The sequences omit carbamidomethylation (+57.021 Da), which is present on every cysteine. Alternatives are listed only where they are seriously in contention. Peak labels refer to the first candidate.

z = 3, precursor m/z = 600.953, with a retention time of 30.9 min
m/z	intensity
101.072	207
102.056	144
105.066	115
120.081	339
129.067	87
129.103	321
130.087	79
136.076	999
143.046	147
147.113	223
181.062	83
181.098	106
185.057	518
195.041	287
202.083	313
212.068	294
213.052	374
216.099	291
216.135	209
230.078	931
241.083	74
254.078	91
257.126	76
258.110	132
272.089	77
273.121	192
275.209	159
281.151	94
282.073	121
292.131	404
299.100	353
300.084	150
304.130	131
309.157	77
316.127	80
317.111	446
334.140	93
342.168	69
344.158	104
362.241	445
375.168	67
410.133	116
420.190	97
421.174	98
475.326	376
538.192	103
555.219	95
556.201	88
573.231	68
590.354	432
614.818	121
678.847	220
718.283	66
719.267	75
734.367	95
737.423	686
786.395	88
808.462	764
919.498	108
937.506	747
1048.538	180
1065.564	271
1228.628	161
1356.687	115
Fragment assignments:
* 101.07 = imm. Q
* 102.06 = imm. E
* 120.08 = imm. F
* 129.07 = internal-GA
* 129.10 = y(1)-H2O
* 130.09 = y(1)-NH3
* 136.08 = imm. Y
* 147.11 = y(1)
* 202.08 = a(2)
* 212.07 = b(2)-H2O
* 213.05 = b(2)-NH3
* 216.10 = internal-SQ
* 216.14 = internal-SK
* 230.08 = b(2)
* 257.13 = internal-QGA
* 258.11 = internal-QE
* 273.12 = internal-SQG
* 275.21 = y(2)
* 292.13 = internal-YQ
* 299.10 = b(3)-H2O
* 300.08 = b(3)-NH3
* 317.11 = b(3)
* 334.14 = internal-AFD
* 344.16 = internal-SQGA
* 362.24 = y(3)
* 420.19 = internal-QGAY
* 421.17 = internal-YQE
* 475.33 = y(4)
* 555.22 = b(6)-H2O
* 556.20 = b(6)-NH3
* 573.23 = b(6)
* 590.35 = y(5)
* 614.82 = y(10)++
* 678.85 = y(12)++
* 718.28 = b(7)-H2O
* 719.27 = b(7)-NH3
* 734.37 = y(13)-NH3++
* 737.42 = y(6)
* 786.40 = y(14)++
* 808.46 = y(7)
* 919.50 = y(8)-H2O
* 937.51 = y(8)
* 1048.54 = y(9)-NH3
* 1065.56 = y(9)
* 1228.63 = y(10)
* 1356.69 = y(12)
Leading candidate: DNSQGAYQEAFDISKK
Match confidence: almost certain, 99%
Modified residues: none | Intensity explained: 84% | From protein: 14-3-3 protein theta (YWHAQ, P27348) | Taxon: Homo sapiens | Order not shown by the fragments: D1-N2, G5-A6

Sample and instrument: The specimen is from Homo sapiens. These are HCD spectra.